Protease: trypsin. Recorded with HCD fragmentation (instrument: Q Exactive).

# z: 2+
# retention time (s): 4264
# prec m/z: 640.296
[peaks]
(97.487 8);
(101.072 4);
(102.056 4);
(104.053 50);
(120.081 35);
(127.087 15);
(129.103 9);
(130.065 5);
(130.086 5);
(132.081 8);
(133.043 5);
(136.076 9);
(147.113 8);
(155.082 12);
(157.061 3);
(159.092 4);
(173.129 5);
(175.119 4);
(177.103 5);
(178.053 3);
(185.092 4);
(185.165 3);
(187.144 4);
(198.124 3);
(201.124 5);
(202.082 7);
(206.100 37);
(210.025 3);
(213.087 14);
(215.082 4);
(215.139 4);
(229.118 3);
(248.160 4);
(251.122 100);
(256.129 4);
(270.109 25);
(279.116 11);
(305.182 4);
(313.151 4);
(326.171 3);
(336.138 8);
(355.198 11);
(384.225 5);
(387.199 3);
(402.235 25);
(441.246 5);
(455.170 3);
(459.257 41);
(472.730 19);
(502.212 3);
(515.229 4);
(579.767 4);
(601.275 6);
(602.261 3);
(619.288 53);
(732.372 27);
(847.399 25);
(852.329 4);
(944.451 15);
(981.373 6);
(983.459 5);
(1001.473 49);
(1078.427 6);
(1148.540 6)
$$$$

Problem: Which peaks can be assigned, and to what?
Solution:
147.113	y1+
248.160	y2+
305.182	y3+
402.235	y4+
459.257	y5+
619.288	y6+
732.372	y7+
847.399	y8+
944.451	y9+
472.730	y9++
1001.473	y10+
1148.540	y11+
279.116	b2+
336.138	b3+
129.103	y1-H2O+
130.086	y1-NH3+
384.225	y4-H2O+
441.246	y5-H2O+
601.275	y6-H2O+
602.261	y6-NH3+
983.459	y10-H2O+
251.122	a2+
127.087	internal GP-CO
155.082	internal GP
185.092	internal PD-CO
201.124	internal DI-CO
213.087	internal PD
229.118	internal DI
256.129	internal PGT
270.109	internal GPD
313.151	internal GPGT
326.171	internal PDI
104.053	imm. M
120.081	imm. F
133.043	imm. C(cam)

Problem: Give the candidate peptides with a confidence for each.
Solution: MFGPDIC[Carbamidomethyl]GPGTK (0.99)

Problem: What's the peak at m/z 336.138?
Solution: m/z 336.138: b3+, the first 3 residues (MFG), charge 1+.

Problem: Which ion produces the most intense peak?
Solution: What appears at m/z 251.122 is a2+, namely the first 2 residues (MF), charge 1+, minus CO.